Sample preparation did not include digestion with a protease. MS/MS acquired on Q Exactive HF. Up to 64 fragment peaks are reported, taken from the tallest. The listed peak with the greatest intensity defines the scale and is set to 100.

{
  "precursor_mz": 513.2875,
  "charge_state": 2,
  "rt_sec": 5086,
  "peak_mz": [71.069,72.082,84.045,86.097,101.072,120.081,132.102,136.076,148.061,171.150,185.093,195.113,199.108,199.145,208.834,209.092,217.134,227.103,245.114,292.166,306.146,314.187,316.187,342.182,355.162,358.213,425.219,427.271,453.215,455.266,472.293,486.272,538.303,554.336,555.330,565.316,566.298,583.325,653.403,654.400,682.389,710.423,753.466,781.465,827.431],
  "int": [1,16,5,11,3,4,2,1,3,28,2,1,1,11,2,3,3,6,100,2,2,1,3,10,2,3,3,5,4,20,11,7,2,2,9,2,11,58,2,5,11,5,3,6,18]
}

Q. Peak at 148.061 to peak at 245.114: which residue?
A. The interval measures 97.053 and matches proline (P), residue mass 97.053.

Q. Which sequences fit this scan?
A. PPPPPPVVPE
Probability correct: 99%

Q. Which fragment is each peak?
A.
72.08: immonium V
84.05: immonium E-H2O
148.06: y(1)
171.15: int. VV-CO
195.11: b(2)
199.15: int. VV
227.10: y(2)-H2O
245.11: y(2)
292.17: b(3)
486.27: b(5)
555.33: a(6)
565.32: b(6)-H2O
583.33: b(6)
654.40: a(7)
682.39: b(7)
753.47: a(8)
781.47: b(8)

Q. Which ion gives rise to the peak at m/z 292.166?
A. The peak at m/z 292.166 is the ion b(3), which here means the first 3 residues (PPP), charge 1+.